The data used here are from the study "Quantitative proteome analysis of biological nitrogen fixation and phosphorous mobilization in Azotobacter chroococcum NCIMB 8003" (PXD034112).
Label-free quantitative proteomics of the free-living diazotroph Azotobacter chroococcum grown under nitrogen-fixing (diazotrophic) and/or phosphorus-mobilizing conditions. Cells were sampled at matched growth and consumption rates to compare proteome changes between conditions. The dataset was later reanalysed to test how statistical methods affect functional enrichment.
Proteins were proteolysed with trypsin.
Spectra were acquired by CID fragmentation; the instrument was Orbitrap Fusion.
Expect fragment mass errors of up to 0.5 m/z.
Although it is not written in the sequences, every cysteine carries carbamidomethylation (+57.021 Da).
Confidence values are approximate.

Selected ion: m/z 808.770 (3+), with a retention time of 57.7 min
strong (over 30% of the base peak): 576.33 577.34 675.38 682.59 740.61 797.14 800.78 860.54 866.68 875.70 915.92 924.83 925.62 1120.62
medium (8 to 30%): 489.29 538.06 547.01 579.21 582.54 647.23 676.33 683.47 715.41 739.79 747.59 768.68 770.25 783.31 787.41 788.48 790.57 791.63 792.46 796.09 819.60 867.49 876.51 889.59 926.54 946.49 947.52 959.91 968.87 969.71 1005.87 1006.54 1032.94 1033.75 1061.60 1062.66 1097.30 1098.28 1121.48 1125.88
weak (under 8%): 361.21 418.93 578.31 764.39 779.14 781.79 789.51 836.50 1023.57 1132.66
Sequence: AHLRLPVASFAEADGTLVSQEGR
Certainty: confident
Alternatives: none
Chemical formula: C105H170N32O34
Theoretical neutral mass: 2423.2557 Da
Explained intensity: 51%
Backbone bonds with an ion: 15 of 22
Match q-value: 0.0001
Neutral mass: 2423.288 Da
Residues the ladder does not order: A1-V7, A8-S9
Peak identities: y3 at 361.21, y4 at 489.29, y5 at 576.33, y6 at 675.38, y7 at 788.48, y8 at 889.59, y9 at 946.49, y10 at 1061.60, y11 at 1132.66, y14^2 at 740.61, y16^2 at 819.60, b10^2 at 547.01, b11^2 at 582.54, b12^2 at 647.23, b13^2 at 682.59, b15^2 at 768.68, b17^2 at 875.70, b18^2 at 924.83, b19^2 at 968.87, b20^2 at 1032.94, b21^2 at 1097.30, b22^2 at 1125.88, b17-H2O^2 at 866.68, b20-H2O^2 at 1023.57, y5 13C at 577.34, y6 13C at 676.33, y7 13C at 789.51, y9 13C at 947.52